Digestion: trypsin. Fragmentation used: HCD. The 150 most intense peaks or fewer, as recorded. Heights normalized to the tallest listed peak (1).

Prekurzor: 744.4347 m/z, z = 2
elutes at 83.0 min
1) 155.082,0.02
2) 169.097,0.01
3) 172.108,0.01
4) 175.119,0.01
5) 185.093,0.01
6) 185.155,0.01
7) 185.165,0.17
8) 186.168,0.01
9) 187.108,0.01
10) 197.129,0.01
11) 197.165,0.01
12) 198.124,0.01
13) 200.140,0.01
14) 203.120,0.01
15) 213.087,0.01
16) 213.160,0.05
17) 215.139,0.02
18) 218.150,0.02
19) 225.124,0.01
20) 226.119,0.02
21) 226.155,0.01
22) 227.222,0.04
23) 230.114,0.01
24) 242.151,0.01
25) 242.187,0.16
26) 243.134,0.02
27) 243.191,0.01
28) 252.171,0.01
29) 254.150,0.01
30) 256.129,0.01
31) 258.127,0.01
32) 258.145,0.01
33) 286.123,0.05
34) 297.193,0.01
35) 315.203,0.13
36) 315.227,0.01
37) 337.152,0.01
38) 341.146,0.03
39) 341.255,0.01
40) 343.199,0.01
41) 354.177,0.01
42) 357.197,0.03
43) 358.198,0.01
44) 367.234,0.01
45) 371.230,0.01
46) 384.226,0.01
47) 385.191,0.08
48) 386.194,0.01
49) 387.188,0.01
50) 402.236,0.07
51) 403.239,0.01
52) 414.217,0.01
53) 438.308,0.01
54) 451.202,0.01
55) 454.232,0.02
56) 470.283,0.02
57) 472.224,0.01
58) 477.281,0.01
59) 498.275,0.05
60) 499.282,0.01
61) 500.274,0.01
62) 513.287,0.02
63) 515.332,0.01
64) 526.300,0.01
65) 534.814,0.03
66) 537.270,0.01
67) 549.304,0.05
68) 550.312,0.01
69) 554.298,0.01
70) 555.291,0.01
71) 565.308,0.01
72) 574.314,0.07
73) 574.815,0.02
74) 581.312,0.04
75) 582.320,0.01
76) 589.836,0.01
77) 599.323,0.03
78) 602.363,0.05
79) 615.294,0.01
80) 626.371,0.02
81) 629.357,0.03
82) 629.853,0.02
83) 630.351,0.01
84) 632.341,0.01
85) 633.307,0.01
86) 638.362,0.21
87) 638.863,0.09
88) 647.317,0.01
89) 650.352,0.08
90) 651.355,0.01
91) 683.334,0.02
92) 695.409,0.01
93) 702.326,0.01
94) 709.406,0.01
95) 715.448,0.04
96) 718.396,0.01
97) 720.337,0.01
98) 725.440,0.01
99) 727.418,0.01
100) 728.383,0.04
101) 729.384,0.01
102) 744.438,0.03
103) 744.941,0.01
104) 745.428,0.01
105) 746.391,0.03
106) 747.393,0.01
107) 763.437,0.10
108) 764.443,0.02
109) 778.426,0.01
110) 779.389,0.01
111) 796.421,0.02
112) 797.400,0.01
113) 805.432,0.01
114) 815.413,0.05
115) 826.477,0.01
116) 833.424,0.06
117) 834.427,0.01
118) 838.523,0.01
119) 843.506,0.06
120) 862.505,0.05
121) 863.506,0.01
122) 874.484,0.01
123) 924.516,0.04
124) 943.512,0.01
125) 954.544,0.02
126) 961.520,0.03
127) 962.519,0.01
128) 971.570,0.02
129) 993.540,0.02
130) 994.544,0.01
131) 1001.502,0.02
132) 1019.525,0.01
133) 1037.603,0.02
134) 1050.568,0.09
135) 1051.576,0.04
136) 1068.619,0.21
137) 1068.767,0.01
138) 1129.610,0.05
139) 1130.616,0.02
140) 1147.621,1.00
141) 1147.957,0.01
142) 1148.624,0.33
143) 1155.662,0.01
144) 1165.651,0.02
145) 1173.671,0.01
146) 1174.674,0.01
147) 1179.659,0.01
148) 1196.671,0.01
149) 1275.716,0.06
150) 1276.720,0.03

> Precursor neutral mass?
1486.855 Da. Working: subtract the proton mass 1.00728 from the m/z, then multiply by 2.

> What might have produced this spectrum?
#1 VLKPGMVLTFSPAK	99%

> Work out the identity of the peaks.
155.08: internal PG
169.10: internal PA
185.09: internal SP
185.17: a2
186.17: a2 M+1
197.13: internal LT-H2O
200.14: y2-H2O
213.16: b2
215.14: internal LT
218.15: y2
226.16: internal KP
242.19: internal LK
243.19: internal LK M+1
256.13: internal SPA
286.12: internal PGM
297.19: y3-H2O
315.20: y3
341.26: b3
384.23: y4-H2O
385.19: internal PGMV
386.19: internal PGMV M+1
402.24: y4
403.24: y4 M+1
414.22: internal KPGM
438.31: b4
498.28: internal PGMVL
499.28: internal PGMVL M+1
534.81: b10-H2O^2
549.30: y5
550.31: y5 M+1
565.31: y11-H2O^2
574.31: y11^2
574.82: y11^2 M+1
599.32: internal PGMVLT
626.37: b6
629.36: y12-H2O^2
632.34: y6-H2O
638.36: y12^2
638.86: y12^2 M+1
650.35: y6
651.36: y6 M+1
725.44: b7
744.44: precursor^2
744.94: precursor^2 M+1
763.44: y7
764.44: y7 M+1
838.52: b8
862.51: y8
863.51: y8 M+1
993.54: y9
994.54: y9 M+1
1050.57: y10
1051.58: y10 M+1
1129.61: y11-H2O
1130.62: y11-H2O M+1
1147.62: y11
1148.62: y11 M+1
1155.66: b11-H2O
1173.67: b11
1174.67: b11 M+1
1275.72: y12
1276.72: y12 M+1